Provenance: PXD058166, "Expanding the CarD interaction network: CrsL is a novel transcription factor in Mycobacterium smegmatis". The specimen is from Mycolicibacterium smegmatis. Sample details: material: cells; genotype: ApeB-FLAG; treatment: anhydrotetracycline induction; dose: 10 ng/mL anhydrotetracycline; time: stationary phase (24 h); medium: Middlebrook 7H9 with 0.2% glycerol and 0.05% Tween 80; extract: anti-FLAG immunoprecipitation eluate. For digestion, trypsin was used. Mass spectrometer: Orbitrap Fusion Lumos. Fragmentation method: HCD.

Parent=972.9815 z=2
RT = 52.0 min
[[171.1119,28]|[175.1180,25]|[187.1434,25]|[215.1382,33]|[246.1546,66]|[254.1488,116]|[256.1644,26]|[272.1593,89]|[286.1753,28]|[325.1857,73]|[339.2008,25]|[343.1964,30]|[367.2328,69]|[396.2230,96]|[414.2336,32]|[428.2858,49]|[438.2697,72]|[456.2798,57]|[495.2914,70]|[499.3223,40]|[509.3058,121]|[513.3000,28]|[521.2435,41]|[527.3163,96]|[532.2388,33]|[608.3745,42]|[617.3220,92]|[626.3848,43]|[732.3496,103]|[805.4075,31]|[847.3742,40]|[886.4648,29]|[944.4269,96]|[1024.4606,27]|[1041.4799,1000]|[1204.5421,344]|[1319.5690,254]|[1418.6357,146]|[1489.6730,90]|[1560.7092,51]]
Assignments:
171.1119	b2
175.1180	y1
187.1434	internal LT-28
215.1382	internal LT
246.1546	y2
254.1488	b3-18
256.1644	internal LAA
272.1593	b3
286.1753	internal TLA
367.2328	b4-18
428.2858	a5
438.2697	b5-18
456.2798	b5
499.3223	a6
509.3058	b6-18
521.2435	y9^2
527.3163	b6
608.3745	b7-18
617.3220	y5
626.3848	b7
732.3496	y6
847.3742	y7
886.4648	b9-18
944.4269	y8
1024.4606	y9-17
1041.4799	y9
1204.5421	y10
1319.5690	y11
1418.6357	y12
1489.6730	y13
1560.7092	y14
Leading candidate: GLTLAAVDYPPDDELEAR, 0.99
Modifications: none
Precursor mass error: +0.4 ppm
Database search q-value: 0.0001
Observed mass: 1943.948 Da